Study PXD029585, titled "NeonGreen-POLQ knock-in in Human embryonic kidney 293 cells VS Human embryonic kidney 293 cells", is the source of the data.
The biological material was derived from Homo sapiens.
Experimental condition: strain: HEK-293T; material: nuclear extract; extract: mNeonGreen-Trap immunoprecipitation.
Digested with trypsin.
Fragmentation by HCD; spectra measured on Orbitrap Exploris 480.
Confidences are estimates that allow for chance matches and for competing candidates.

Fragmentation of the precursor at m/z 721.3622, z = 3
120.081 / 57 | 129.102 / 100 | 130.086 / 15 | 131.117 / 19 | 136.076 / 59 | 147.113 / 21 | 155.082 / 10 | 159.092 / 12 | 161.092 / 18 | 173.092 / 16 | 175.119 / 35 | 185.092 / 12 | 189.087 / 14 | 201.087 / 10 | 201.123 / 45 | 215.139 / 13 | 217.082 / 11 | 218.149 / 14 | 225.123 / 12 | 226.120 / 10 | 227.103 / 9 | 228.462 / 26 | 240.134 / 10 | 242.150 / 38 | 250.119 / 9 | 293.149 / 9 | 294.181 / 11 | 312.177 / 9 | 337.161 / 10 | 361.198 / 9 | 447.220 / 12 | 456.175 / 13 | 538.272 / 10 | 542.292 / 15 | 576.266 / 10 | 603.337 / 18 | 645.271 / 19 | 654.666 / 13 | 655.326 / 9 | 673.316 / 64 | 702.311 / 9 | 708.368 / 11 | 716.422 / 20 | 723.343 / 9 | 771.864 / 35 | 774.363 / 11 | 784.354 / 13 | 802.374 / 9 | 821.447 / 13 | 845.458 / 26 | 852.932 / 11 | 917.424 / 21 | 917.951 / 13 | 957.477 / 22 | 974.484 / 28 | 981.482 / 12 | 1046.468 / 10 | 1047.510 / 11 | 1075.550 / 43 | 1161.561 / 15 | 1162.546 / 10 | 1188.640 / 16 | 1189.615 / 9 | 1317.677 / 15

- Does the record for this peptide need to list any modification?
  No reportable modification.

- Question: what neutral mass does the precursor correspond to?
  A neutral mass of 2161.065 Da follows from (m/z − 1.00728) × 3.

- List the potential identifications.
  {"AEKENTTAELTEEINKWR": "confident"}

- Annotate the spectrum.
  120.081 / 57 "?" | 129.102 / 100 "?" | 130.086 / 15 "?" | 131.117 / 19 "?" | 136.076 / 59 "?" | 147.113 / 21 "?" | 155.082 / 10 "?" | 159.092 / 12 "immonium W" | 161.092 / 18 "?" | 173.092 / 16 "a2" | 175.119 / 35 "y1" | 185.092 / 12 "?" | 189.087 / 14 "?" | 201.087 / 10 "b2" | 201.123 / 45 "?" | 215.139 / 13 "?" | 217.082 / 11 "?" | 218.149 / 14 "?" | 225.123 / 12 "?" | 226.120 / 10 "?" | 227.103 / 9 "?" | 228.462 / 26 "?" | 240.134 / 10 "?" | 242.150 / 38 "?" | 250.119 / 9 "?" | 293.149 / 9 "?" | 294.181 / 11 "?" | 312.177 / 9 "?" | 337.161 / 10 "b6²⁺" | 361.198 / 9 "y2" | 447.220 / 12 "?" | 456.175 / 13 "?" | 538.272 / 10 "?" | 542.292 / 15 "?" | 576.266 / 10 "?" | 603.337 / 18 "y4" | 645.271 / 19 "?" | 654.666 / 13 "y16³⁺" | 655.326 / 9 "?" | 673.316 / 64 "b6" | 702.311 / 9 "?" | 708.368 / 11 "?" | 716.422 / 20 "y5" | 723.343 / 9 "?" | 771.864 / 35 "b14-NH3²⁺" | 774.363 / 11 "b7" | 784.354 / 13 "?" | 802.374 / 9 "?" | 821.447 / 13 "?" | 845.458 / 26 "y6" | 852.932 / 11 "y14²⁺" | 917.424 / 21 "?" | 917.951 / 13 "?" | 957.477 / 22 "y7-NH3" | 974.484 / 28 "?" | 981.482 / 12 "?" | 1046.468 / 10 "?" | 1047.510 / 11 "?" | 1075.550 / 43 "y8" | 1161.561 / 15 "?" | 1162.546 / 10 "?" | 1188.640 / 16 "y9" | 1189.615 / 9 "?" | 1317.677 / 15 "y10"
Looks chimeric with: LQVTEHLPEKIESSLQEDEPENDAK [z=4] - y1 147.113, y2 218.149, b2 242.150, y4 447.220, y5 576.266, b6 708.368, b7 821.447